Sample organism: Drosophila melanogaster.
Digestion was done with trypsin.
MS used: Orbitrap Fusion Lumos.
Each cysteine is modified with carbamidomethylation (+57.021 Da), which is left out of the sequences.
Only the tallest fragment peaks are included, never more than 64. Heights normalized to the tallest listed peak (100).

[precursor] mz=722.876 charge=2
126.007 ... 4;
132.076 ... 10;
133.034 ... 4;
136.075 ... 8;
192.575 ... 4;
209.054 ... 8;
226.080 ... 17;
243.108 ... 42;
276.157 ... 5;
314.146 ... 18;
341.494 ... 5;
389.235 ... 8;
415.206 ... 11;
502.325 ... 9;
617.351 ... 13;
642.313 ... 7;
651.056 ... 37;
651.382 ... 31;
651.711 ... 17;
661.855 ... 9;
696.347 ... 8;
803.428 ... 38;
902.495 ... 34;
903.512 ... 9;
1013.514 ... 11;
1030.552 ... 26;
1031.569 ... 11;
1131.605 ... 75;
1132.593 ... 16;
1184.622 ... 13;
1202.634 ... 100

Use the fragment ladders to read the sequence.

For precursor m/z 722.876 and charge 2+: neutral mass 1443.737 Da.

y ions, from the C-terminus, starting at water plus a proton (19.018):
y2 276.157: +257.139 = a gap that could be E + K, or R + T
y3 389.235: +113.078 = L/I
y4 502.325: +113.090 = L/I
y5 617.351: +115.026 = D
y6 803.428: +186.077 = W
y7 902.495: +99.067 = V
y8 1030.552: +128.057 = Q
y9 1131.605: +101.053 = T
y10 1202.634: +71.029 = A
End of the y ladder to MH+: 242.11 = a gap that could be E + L/I, or N + Q

b series from the N-terminal end, starting value H+ (1.007):
b2 243.108: +242.101 = a gap that could be N + Q
b3 314.146: +71.038 = A
b(n) 642.313: +328.167 = a stretch of undetermined residues

These steps get as far as {242.101}ATQVWDLL{257.139}, leaving the gaps open. Each L may be isoleucine.

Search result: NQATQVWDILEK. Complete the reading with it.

NQ accounts for the 242.101 gap (calc. 242.102).
EK accounts for the 257.139 gap (calc. 257.138).
Peptide mass: 1443.736 Da (calculated).

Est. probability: 0.99
Assigned peaks: y2 = 276.157, y3 = 389.235, y4 = 502.325, y5 = 617.351, y6 = 803.428, y7 = 902.495, y8 = 1030.552, y9 = 1131.605, y10 = 1202.634, b2 = 243.108, b3 = 314.146, b6 = 642.313, y8-NH3 = 1013.514, y10-H2O = 1184.622, b2-NH3 = 226.080